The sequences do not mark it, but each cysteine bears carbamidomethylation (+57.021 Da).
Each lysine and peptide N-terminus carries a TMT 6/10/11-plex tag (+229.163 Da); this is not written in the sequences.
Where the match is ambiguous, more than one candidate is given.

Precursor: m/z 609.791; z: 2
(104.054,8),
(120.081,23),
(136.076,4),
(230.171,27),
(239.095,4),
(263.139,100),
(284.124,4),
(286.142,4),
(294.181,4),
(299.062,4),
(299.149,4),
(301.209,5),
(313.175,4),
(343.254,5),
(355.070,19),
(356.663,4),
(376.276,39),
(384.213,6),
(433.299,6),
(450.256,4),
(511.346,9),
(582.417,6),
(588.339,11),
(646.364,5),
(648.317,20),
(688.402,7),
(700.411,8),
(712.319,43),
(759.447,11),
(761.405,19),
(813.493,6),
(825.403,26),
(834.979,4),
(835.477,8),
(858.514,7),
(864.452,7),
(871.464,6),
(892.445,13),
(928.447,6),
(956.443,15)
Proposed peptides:
  GYM[Oxidation]DLMPF, very high
Elemental formula: C53[13C]4H84N9[15N]O15S2
Explained intensity: 60%
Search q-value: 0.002
Specificity: one end was not made by the enzyme
Interpreted peaks:
mz,ion
263.139,y2
450.256,b2
712.319,b4
825.403,b5
956.443,b6
648.317,b4-CH4SO
761.405,b5-CH4SO
892.445,b6-CH4SO
928.447,a6
104.054,Imm-M
120.081,Imm-F
136.076,Imm-Y
230.171,whole tag

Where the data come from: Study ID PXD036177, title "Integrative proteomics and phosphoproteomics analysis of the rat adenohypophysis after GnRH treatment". The sample analysed here came from Rattus norvegicus. Sample conditions: material: adenohypophysis; multiplexed conditions: negative control and GnRH (gonadorelin) treated. Digestion of the proteins employed trypsin. How were the spectra acquired? On Q Exactive HF, using HCD.